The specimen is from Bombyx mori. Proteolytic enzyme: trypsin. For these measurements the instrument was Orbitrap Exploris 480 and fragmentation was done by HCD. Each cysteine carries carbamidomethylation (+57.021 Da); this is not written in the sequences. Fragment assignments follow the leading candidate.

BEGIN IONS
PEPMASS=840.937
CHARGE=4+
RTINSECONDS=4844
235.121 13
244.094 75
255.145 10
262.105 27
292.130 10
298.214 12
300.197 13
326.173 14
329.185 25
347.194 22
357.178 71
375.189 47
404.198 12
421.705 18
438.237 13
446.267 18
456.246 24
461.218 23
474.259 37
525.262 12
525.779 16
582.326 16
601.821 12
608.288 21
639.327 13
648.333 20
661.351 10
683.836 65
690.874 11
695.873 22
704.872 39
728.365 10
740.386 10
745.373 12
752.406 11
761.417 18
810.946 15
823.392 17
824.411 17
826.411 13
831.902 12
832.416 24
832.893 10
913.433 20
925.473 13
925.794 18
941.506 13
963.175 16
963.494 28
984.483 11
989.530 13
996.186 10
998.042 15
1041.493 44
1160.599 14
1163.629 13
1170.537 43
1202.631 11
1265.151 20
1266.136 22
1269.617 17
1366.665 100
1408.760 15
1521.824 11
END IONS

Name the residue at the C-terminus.
Lysine (K)

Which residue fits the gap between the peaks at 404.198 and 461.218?
Difference 57.020, in line with glycine (G) (residue mass 57.021).

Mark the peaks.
[(404.198, "y3 +PCK"), (461.218, "y4 +G"), (608.288, "y5 +F"), (421.705, "y7++ +PH"), (913.433, "y8 +A"), (984.483, "y9 +A"), (1041.493, "y10 +G"), (1170.537, "y11 +E"), (1269.617, "y12 +V"), (1366.665, "y13 +P"), (683.836, "y13++"), (740.386, "y14++ +L"), (1265.151, "y23++"), (925.473, "y26+++ +SGT"), (963.175, "y27+++ +I"), (996.186, "y28+++ +V"), (262.105, "b3 +SSS"), (375.189, "b4 +I"), (474.259, "b5 +V"), (941.506, "b18++"), (998.042, "b19++ +L"), (244.094, "b3-H2O"), (357.178, "b4-H2O"), (456.246, "b5-H2O"), (989.530, "b19-NH3++"), (347.194, "a4"), (446.267, "a5"), (235.121, "internal PH"), (326.173, "internal PVE")]

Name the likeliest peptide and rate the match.
SSSIVISGTPIHRPYGQTLPVEGAAPHFGPCK
Certainty: 0.99

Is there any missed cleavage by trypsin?
Zero.

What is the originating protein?
Fumarylacetoacetase (693082, Q2F699), residues 164 to 195.